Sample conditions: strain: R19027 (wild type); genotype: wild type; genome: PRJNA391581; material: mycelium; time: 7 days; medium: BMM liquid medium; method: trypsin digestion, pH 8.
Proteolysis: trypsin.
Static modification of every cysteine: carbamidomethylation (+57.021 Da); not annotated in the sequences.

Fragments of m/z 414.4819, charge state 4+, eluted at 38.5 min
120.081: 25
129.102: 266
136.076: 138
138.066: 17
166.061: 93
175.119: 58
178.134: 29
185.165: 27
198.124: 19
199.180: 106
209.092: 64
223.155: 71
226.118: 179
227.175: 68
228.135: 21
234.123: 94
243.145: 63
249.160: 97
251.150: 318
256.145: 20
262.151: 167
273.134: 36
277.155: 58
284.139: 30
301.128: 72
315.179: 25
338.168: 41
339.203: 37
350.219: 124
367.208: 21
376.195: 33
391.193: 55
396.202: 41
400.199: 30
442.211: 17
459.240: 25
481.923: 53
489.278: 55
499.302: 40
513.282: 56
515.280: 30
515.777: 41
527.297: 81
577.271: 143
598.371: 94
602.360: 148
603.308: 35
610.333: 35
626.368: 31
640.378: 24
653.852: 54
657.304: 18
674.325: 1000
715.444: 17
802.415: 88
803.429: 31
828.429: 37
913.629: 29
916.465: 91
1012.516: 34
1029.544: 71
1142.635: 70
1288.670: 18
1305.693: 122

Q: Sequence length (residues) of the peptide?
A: Peptide length = 13 residues.

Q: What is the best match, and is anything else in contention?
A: VLHYILNKPWESR (secure)

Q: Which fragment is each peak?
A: 175.119 is y1; 262.151 is y2; 391.193 is y3; 577.271 is y4; 674.325 is y5; 802.415 is y6; 916.465 is y7; 1029.544 is y8; 515.280 is y8++; 1142.635 is y9; 1305.693 is y10; 350.219 is b3; 513.282 is b4; 626.368 is b5; 657.304 is y5-NH3; 1012.516 is y8-NH3; 1288.670 is y10-NH3; 185.165 is a2; 598.371 is a5; 223.155 is internal LH-CO; 228.135 is internal LN; 243.145 is internal NK; 249.160 is internal YI-CO; 251.150 is internal LH; 256.145 is internal PW-CO; 273.134 is internal HY-CO; 277.155 is internal YI; 284.139 is internal PW; 301.128 is internal HY; 527.297 is internal LHYI; 136.076 is imm(Y)
Likely interfering peptide: LLLISNR (2+), giving 227.175 is b2; 376.195 is y3; 489.278 is y4; 602.360 is y5; 715.444 is y6